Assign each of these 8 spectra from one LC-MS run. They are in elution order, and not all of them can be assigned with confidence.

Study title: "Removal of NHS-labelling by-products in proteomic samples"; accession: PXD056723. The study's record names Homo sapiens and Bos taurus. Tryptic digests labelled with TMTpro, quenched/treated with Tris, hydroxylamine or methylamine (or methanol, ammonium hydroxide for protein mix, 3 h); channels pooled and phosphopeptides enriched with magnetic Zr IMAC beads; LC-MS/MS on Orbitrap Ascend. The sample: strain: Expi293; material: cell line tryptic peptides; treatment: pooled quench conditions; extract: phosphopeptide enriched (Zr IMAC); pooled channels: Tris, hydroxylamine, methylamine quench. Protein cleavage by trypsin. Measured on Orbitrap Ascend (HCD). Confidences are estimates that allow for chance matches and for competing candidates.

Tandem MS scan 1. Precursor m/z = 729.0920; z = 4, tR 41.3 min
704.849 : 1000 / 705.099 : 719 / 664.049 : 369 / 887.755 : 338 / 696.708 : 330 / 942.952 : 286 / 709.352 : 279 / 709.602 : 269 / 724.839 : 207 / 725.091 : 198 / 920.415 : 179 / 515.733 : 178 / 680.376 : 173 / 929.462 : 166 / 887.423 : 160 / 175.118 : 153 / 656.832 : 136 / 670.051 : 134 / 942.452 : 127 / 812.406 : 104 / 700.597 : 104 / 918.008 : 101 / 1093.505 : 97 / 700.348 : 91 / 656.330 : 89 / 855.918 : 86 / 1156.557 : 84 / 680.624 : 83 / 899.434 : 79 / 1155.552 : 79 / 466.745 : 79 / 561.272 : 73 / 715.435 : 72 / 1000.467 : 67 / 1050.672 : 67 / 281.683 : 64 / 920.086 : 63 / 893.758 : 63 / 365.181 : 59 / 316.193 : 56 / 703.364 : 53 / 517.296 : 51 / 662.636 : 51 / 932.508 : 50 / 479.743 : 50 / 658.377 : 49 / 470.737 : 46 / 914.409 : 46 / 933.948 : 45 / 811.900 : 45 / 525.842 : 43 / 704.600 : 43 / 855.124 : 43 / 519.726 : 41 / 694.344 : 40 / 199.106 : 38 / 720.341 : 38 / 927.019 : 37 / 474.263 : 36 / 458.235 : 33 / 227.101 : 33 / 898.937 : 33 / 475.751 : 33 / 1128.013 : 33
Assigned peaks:
- 175.118: y1+ +R
- 474.263: y4+ +PTT
- 703.364: y7+ +AAS
- 929.462: y9+ +PE
- 1155.552: y11+ +PE
- 656.330: y12++ +R
- 811.900: y15++ +PVD
- 898.937: y17++ +SS
- 942.452: y18++ +S
- 281.683: b2++ +(+304.21)-TR
- 365.181: b3++ +S(+79.97)
- 515.733: b5++ +WD
- 316.193: b3-H3PO4++
- 466.745: b5-H3PO4++
- 704.600: parent-H3PO4++++
- 724.839: parent-NH3++++
- 694.344: internal-PVDRPE
- 656.832: y12++ M+1
- 725.091: parent-NH3++++ M+1
- 942.952: y18++ M+1
- 1156.557: y11+ M+1
Putative peptide: (+304.21)-TRS(+79.97)WDSSSPVDRPEPEAASPTTR
Confidence in the match: very likely
Close rivals: (+304.21)-T(+79.97)RSWDSSSPVDRPEPEAASPTTR [long shot]
Too few site-determining ions to place the modification firmly.
Bonds covered: 11 of 22 | Residues whose order the peaks leave open: T1-R2, W4-D5, P9-D11, P13-E14, P15-E16, A17-S19, P20-T22

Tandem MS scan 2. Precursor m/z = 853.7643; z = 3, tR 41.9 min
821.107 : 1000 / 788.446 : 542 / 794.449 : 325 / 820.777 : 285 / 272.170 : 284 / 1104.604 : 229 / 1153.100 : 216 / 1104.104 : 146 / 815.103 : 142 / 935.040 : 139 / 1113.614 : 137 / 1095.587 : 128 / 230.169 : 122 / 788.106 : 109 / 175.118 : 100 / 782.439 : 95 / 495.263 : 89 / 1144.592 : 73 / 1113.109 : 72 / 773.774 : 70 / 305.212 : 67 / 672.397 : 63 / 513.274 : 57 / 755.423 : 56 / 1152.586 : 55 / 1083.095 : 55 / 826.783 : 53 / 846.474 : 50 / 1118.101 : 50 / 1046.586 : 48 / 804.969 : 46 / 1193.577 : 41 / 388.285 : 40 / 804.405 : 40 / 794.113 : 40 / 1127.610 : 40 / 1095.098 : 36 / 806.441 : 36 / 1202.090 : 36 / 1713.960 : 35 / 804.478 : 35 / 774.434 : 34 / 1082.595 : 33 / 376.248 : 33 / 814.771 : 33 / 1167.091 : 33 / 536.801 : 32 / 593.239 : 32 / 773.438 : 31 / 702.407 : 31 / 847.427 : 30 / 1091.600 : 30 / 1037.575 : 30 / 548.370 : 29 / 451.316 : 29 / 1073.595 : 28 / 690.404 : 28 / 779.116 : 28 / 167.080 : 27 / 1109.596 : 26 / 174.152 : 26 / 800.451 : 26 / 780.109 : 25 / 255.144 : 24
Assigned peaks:
- 175.118: y1+ +R
- 272.170: y2+ +P
- 593.239: y5+ +PGS(+79.97)
- 376.248: b1+ +(+304.21)-A
- 690.404: b5+
- 536.801: b8++ +PER
- 255.144: y2-NH3+
- 495.263: y5-H3PO4+
- 672.397: b5-H2O+
- 935.040: b13-H3PO4++
- 821.107: parent-H3PO4+++
- 305.212: cleaved tag
Putative peptide: (+304.21)-AGLGSPERPPK(+304.21)TS(+79.97)PGS(+79.97)PR
Confidence in the match: likely
Close rivals: (+304.21)-AGLGS(+79.97)PERPPK(+304.21)TSPGS(+79.97)PR [long shot]
Too few site-determining ions to place the modification firmly.

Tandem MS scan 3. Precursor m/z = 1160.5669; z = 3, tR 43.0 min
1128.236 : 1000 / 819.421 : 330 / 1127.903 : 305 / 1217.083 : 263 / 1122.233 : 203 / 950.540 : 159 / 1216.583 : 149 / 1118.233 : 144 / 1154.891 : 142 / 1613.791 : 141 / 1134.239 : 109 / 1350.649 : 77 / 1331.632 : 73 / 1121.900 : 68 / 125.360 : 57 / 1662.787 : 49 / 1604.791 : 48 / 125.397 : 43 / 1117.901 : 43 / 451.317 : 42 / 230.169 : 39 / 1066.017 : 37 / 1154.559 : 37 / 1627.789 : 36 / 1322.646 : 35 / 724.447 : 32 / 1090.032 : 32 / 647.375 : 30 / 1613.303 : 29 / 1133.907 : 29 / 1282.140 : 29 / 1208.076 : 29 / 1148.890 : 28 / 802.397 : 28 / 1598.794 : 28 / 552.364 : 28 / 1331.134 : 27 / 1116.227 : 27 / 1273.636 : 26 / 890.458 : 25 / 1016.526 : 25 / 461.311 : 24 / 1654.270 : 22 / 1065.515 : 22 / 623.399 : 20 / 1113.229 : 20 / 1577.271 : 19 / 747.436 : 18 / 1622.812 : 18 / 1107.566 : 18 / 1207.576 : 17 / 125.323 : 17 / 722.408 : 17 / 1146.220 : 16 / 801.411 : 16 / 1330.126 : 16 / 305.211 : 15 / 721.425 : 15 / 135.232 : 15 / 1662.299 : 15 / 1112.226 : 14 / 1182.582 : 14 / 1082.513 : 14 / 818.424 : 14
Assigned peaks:
- 451.317: y1+ +K(+304.21)
- 552.364: y2+ +T
- 623.399: y3+ +A
- 724.447: y4+ +T
- 950.540: y6+ +PE
- 1065.515: y17++
- 1331.134: y22++
- 461.311: b1+ +(+304.21)-R
- 647.375: b3+ +GE
- 819.421: b5+ +GD
- 890.458: b6+ +A
- 1350.649: b10+
- 1090.032: b18++
- 1016.526: y17-H3PO4++
- 1282.140: y22-H3PO4++
- 801.411: b5-H2O+
- 802.397: b5-NH3+
- 1216.583: b21-H3PO4++
- 1127.903: parent-H3PO4+++
- 1154.559: parent-H2O+++
- 1154.891: parent-NH3+++
- 305.211: cleaved tag
- 1066.017: y17++ M+1
- 1128.236: parent-H3PO4+++ M+1
- 1217.083: b21-H3PO4++ M+1
- 1331.632: y22++ M+1
Putative peptide: (+304.21)-RGEGDAPFSEPGTTSTQRPSS(+79.97)PETATK(+304.21)
Confidence in the match: very likely
Close rivals: (+304.21)-RGEGDAPFSEPGTTSTQRPS(+79.97)SPETATK(+304.21) [long shot]
Too few site-determining ions to place the modification firmly.
Bonds covered: 11 of 26 | Residues whose order the peaks leave open: G2-E3, G4-D5, P7-E10, P11-R18, P19-S21, P22-E23

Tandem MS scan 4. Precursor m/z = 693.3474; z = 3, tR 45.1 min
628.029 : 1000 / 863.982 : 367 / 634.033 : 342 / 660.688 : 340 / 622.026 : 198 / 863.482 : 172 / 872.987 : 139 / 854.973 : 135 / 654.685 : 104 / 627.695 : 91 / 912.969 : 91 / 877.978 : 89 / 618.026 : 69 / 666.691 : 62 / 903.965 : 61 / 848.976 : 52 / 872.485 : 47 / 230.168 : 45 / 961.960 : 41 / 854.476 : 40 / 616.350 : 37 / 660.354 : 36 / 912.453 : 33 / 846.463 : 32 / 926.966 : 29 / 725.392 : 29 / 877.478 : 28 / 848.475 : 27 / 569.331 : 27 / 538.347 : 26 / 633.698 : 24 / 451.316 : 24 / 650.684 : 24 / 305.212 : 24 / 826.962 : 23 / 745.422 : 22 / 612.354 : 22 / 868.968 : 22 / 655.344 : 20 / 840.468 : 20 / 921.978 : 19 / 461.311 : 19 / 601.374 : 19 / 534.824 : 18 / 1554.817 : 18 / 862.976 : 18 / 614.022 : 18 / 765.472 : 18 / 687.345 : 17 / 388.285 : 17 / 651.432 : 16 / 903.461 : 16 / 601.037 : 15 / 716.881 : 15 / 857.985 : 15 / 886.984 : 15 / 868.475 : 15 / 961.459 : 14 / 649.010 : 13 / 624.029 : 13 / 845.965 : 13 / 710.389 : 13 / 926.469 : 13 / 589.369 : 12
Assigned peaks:
- 451.316: y1+ +K(+304.21)
- 538.347: y2+ +S
- 651.432: y3+ +L
- 765.472: y4+ +N
- 534.824: y6++ +RF
- 461.311: b1+ +(+304.21)-R
- 589.369: b2+ +Q
- 569.331: y7-H3PO4++
- 745.422: b4-H3PO4+
- 660.688: parent-H3PO4+++
- 687.345: parent-H2O+++
- 305.212: cleaved tag
Putative peptide: (+304.21)-RQSS(+79.97)S(+79.97)RFNLSK(+304.21)
Confidence in the match: toss-up
Close rivals: (+304.21)-RQS(+79.97)SS(+79.97)RFNLSK(+304.21) [toss-up]
Too few site-determining ions to place the modification firmly.

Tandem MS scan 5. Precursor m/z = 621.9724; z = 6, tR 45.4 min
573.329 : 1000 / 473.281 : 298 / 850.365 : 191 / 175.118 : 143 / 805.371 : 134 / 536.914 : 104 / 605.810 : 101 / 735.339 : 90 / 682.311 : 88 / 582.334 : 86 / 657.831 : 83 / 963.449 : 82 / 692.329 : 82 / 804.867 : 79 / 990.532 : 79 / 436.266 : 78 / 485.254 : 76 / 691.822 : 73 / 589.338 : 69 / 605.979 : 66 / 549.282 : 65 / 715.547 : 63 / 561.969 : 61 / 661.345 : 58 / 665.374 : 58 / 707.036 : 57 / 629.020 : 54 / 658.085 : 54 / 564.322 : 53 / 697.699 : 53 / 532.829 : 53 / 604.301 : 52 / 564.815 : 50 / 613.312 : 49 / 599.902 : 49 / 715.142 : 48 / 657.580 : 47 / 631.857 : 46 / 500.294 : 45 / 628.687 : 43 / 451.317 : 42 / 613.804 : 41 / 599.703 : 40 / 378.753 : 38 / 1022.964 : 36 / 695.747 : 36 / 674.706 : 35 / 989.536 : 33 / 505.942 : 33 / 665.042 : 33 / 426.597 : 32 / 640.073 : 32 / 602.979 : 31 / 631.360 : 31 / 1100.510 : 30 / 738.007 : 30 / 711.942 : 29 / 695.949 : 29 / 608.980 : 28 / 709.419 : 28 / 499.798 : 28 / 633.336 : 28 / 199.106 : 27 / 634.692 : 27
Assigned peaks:
- 175.118: y1+ +R
- 604.301: y5+
- 735.339: y6+ +M
- 850.365: y7+ +D
- 963.449: y8+ +L
- 1100.510: y9+ +H
- 691.822: y13++
- 804.867: y15++ +PE
- 536.914: y15+++
- 738.007: y22+++
- 532.829: b4++
- 426.597: b6+++ +GR
- 505.942: b8+++ +AS(+79.97)
- 561.969: b10+++ +PA
- 661.345: b14+++
- 707.036: b15+++ +H
- 709.419: b8-H3PO4++
- 692.329: y13++ M+1
- 805.371: y15++ M+1
Putative peptide: (+304.21)-K(+304.21)TPEGRAS(+79.97)PAPGSGHPEGPGAHLDMNSLDR
Confidence in the match: likely
Close rivals: (+304.21)-K(+304.21)T(+79.97)PEGRASPAPGSGHPEGPGAHLDMNSLDR [long shot]; (+304.21)-K(+304.21)TPEGRASPAPGS(+79.97)GHPEGPGAHLDMNSLDR [long shot]
Too few site-determining ions to place the modification firmly.

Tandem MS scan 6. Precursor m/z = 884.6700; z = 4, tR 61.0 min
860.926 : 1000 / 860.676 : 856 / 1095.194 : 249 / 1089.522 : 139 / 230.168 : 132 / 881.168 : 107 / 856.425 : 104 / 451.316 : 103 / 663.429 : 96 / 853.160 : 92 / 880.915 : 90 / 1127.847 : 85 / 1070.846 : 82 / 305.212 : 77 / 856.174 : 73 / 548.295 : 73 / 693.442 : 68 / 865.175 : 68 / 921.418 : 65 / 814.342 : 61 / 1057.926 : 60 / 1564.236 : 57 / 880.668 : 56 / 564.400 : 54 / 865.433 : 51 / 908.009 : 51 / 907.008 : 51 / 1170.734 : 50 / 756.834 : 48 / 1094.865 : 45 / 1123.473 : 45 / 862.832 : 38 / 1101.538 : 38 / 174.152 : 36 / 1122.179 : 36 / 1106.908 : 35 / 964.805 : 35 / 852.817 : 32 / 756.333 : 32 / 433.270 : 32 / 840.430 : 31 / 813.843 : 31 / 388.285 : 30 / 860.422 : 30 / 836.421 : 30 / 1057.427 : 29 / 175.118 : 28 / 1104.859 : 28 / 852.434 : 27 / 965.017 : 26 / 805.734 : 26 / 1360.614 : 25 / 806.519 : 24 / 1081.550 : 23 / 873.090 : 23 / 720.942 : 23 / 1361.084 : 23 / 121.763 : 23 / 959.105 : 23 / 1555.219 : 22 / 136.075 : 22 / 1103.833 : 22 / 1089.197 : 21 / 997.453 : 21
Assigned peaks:
- 451.316: y1+ +K(+304.21)
- 564.400: y2+ +L
- 693.442: y3+ +E
- 806.519: y4+ +I
- 663.429: y6++ +SK(+304.21)
- 720.942: y7++ +D
- 907.008: y10++ +NEE
- 433.270: b1+ +(+304.21)-Q
- 136.075: imm(Y)
- 305.212: cleaved tag
Putative peptide: (+304.21)-QNGSNDS(+79.97)DRYSDNEEDSK(+304.21)IELK(+304.21)
Confidence in the match: long shot
Close rivals: (+304.21)-QNGSNDSDRY(+79.97)SDNEEDSK(+304.21)IELK(+304.21) [long shot]; (+304.21)-QNGSNDSDRYS(+79.97)DNEEDSK(+304.21)IELK(+304.21) [long shot]; (+304.21)-QNGS(+79.97)NDSDRYSDNEEDSK(+304.21)IELK(+304.21) [long shot]
Too few site-determining ions to place the modification firmly.

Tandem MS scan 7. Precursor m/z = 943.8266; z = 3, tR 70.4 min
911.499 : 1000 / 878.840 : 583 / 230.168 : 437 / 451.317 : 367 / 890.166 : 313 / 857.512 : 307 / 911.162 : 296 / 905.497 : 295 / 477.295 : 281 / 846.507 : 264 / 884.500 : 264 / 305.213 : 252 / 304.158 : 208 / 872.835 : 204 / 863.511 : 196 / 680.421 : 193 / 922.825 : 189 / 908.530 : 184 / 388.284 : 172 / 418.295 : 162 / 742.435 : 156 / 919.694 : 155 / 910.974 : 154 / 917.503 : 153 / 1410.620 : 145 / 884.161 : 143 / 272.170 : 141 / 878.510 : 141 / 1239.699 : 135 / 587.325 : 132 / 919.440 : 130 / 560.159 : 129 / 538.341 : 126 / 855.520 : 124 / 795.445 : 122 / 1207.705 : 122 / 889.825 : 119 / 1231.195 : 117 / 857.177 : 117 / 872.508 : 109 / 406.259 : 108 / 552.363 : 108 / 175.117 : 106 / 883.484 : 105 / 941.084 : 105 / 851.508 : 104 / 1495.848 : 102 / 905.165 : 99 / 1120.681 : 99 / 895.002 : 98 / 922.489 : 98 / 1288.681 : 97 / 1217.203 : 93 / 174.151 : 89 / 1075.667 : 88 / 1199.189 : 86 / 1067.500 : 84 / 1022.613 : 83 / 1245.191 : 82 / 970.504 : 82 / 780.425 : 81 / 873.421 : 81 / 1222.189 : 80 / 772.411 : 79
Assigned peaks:
- 451.317: y1+ +K(+304.21)
- 552.363: y2+ +T
- 680.421: y3+ +Q
- 795.445: y4+ +D
- 908.530: y5+ +L
- 1120.681: y7+ +VI
- 418.295: b1+ +(+304.21)-I
- 587.325: b5-H3PO4++
- 911.162: parent-H3PO4+++
- 922.489: parent-CH4SO+++
- 305.213: cleaved tag
- 922.825: parent-CH4SO+++ M+1
Putative peptide: (+304.21)-ISS(+79.97)K(+304.21)S(+79.97)PGHM(+15.99)VILDQTK(+304.21)
Confidence in the match: toss-up
Close rivals: (+304.21)-IS(+79.97)SK(+304.21)S(+79.97)PGHM(+15.99)VILDQTK(+304.21) [long shot]; (+304.21)-IS(+79.97)S(+79.97)K(+304.21)SPGHM(+15.99)VILDQTK(+304.21) [long shot]
Too few site-determining ions to place the modification firmly.

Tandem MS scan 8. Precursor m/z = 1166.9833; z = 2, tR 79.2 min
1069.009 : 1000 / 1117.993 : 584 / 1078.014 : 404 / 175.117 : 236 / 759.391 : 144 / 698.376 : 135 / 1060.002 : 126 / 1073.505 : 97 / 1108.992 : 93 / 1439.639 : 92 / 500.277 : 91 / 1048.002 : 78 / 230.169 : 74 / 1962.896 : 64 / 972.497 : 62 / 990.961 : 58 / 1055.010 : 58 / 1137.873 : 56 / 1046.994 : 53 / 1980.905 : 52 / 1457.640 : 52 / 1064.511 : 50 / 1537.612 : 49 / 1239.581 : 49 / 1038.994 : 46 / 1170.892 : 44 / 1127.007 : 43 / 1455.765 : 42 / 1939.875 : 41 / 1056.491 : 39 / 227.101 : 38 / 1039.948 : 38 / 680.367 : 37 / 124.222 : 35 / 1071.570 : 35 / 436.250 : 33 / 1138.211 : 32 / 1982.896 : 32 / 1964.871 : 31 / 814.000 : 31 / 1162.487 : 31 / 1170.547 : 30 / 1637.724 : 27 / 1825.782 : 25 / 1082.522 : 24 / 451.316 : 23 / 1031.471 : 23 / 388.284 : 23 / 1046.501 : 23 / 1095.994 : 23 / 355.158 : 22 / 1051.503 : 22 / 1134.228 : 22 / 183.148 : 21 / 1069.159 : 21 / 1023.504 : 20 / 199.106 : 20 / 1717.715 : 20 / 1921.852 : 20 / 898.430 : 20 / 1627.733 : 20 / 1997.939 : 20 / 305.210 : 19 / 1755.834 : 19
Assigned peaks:
- 175.117: y1+ +R
- 500.277: y4+ +PLD
- 698.376: y6+ +PT
- 436.250: b1+ +(+304.21)-M
- 1073.505: b6+
- 680.367: y6-H2O+
- 898.430: y8-H3PO4+
- 1162.487: y10-H3PO4+
- 1056.491: b6-NH3+
- 1239.581: b8-H3PO4+
- 1537.612: b10-H3PO4+
- 1117.993: parent-H3PO4++
- 305.210: cleaved tag
Putative peptide: (+304.21)-MSC(+57.02)FSRPS(+79.97)MS(+79.97)PTPLDR
Confidence in the match: very likely
Bonds covered: 5 of 15 | Residues whose order the peaks leave open: S2-R6, P7-S10, P11-T12, P13-D15